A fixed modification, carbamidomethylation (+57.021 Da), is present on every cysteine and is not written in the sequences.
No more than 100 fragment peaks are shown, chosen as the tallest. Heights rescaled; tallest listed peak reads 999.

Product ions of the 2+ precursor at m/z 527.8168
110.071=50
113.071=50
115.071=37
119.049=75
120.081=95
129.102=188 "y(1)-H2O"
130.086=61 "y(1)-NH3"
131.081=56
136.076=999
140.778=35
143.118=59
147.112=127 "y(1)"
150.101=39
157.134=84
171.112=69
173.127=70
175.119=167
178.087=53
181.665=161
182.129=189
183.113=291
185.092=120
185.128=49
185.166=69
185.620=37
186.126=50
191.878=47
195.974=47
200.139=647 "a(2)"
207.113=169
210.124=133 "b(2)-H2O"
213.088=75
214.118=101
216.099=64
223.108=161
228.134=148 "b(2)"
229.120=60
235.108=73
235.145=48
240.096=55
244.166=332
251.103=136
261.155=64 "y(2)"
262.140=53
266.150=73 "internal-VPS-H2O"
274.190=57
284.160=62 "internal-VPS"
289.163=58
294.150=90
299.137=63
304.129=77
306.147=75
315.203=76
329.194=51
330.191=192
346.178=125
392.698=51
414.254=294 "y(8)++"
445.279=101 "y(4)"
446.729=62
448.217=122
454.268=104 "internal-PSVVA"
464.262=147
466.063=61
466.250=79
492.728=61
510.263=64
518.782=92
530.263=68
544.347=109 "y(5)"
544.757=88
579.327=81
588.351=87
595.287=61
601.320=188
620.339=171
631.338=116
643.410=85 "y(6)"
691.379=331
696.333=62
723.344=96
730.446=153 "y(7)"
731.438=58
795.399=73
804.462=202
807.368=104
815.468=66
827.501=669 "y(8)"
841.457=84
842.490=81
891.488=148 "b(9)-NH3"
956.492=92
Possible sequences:
#1 QVPSVVALNK (99%)
Mods: none
Formula: C47H83N13O14
Cleavages seen: 7 of 9
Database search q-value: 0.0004
Protein match: Hydroxylase (Rv3094c, O05773)
Measured neutral mass: 1053.619 Da
Stretches of unproven order: Q1-V2, A7-L8
Probable co-eluting peptide: YSIAAYAAPK (2+), giving y(2) = 244.166 | b(2) = 251.103 | y(3) = 315.203 | y(6) = 620.339 | y(7) = 691.379 | y(8) = 804.462

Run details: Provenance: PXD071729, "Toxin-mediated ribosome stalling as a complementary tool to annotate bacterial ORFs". The sample comes from Mycobacterium tuberculosis H37Rv. Proteins were cut into peptides with trypsin. Measured on Orbitrap Eclipse.